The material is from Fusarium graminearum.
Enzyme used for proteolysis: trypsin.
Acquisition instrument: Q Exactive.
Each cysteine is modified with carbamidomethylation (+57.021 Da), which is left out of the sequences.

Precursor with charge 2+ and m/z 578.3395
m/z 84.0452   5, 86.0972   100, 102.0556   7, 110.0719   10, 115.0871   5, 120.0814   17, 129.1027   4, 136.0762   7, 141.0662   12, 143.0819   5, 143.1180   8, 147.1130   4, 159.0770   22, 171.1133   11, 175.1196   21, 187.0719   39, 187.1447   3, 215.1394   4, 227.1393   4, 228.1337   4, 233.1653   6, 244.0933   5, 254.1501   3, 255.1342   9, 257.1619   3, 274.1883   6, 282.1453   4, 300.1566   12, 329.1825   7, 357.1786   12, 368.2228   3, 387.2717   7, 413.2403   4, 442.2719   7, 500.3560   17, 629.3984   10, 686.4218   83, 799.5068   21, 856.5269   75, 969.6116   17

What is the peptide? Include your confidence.
GELGLGELIVR
Est. probability: 99%

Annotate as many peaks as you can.
84.0452 (immonium E-H2O), 86.0972 (immonium L/I), 102.0556 (immonium E), 143.1180 (internal-LG-CO), 159.0770 (a2), 171.1133 (internal-LG), 175.1196 (y1), 187.0719 (b2), 228.1337 (internal-GLG), 257.1619 (y2-NH3), 274.1883 (y2), 282.1453 (b3-H2O), 300.1566 (b3), 329.1825 (a4), 357.1786 (b4), 387.2717 (y3), 413.2403 (internal-ELGL), 500.3560 (y4), 629.3984 (y5), 686.4218 (y6), 799.5068 (y7), 856.5269 (y8), 969.6116 (y9)

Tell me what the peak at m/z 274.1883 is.
The peak at m/z 274.1883 is the ion y2, which here means the last 2 residues (VR), charge 1+.

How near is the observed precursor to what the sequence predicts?
Since the calculated m/z is 578.3402, the error works out to -1.3 ppm.